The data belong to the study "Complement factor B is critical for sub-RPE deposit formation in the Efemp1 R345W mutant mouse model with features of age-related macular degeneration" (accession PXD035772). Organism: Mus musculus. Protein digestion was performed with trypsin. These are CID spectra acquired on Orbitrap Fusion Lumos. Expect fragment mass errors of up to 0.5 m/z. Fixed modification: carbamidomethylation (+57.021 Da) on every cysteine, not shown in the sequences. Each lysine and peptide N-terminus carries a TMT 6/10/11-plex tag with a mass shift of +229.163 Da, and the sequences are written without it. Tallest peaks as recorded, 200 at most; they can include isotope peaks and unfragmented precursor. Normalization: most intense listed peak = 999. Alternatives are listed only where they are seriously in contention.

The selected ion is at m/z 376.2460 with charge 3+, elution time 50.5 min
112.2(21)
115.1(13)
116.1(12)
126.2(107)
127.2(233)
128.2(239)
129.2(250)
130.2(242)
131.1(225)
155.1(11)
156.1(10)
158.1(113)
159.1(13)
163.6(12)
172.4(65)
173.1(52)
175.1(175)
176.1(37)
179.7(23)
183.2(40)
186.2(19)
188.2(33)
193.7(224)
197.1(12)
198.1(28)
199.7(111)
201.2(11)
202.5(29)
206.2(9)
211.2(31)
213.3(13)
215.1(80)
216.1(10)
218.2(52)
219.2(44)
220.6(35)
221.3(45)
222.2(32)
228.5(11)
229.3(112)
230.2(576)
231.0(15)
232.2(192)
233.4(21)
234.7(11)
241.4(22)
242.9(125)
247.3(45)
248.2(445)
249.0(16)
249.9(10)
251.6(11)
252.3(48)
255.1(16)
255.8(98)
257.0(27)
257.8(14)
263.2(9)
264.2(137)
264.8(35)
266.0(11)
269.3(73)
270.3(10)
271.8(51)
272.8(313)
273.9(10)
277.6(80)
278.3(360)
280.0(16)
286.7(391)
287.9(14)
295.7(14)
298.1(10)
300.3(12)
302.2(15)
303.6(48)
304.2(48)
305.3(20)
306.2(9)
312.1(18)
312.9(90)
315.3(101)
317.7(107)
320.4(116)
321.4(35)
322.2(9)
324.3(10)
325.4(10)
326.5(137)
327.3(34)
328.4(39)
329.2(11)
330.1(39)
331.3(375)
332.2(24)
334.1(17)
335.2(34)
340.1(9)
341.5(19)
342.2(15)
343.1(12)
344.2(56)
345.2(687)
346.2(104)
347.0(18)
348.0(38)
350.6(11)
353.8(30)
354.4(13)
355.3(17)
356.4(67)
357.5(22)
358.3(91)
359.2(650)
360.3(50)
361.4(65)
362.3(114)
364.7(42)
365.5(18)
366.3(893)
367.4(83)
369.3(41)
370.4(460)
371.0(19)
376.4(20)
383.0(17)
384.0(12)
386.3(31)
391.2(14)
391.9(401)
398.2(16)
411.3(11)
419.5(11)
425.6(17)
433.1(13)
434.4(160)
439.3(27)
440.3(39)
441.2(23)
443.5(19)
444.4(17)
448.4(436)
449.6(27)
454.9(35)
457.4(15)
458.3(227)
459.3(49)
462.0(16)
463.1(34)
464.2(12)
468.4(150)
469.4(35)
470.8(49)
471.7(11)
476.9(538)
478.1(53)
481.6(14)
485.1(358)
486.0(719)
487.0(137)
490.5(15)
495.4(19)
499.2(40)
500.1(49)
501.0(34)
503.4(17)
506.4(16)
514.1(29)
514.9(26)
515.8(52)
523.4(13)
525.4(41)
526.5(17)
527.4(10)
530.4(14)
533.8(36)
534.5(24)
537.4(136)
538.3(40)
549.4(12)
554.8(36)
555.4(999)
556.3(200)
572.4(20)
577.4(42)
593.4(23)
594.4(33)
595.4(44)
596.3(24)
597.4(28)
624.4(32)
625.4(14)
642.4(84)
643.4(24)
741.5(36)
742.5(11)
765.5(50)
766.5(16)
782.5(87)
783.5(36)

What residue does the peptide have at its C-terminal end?
R = arginine.

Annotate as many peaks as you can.
175.1: y_1, 232.2: y_2, 345.2: y_3, 458.3: y_4, 555.4: y_5, 278.3: y_5 2+, 642.4: y_6, 741.5: y_7, 386.3: b_1, 193.7: b_1 2+, 572.4: b_3, 286.7: b_3 2+, 782.5: b_5, 391.9: b_5 2+, 448.4: b_6 2+, 476.9: b_7 2+, 158.1: y_1-NH3, 312.9: y_6-H2O 2+, 358.3: a_1, 370.4: prec-H2O 3+, 459.3: y_4 iso1, 556.3: y_5 iso1, 643.4: y_6 iso1, 742.5: y_7 iso1, 783.5: b_5 iso1

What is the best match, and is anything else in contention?
RVSPLIGR [almost certain]

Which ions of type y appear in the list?
y1, y2, y3, y4, y5, y6 and y7.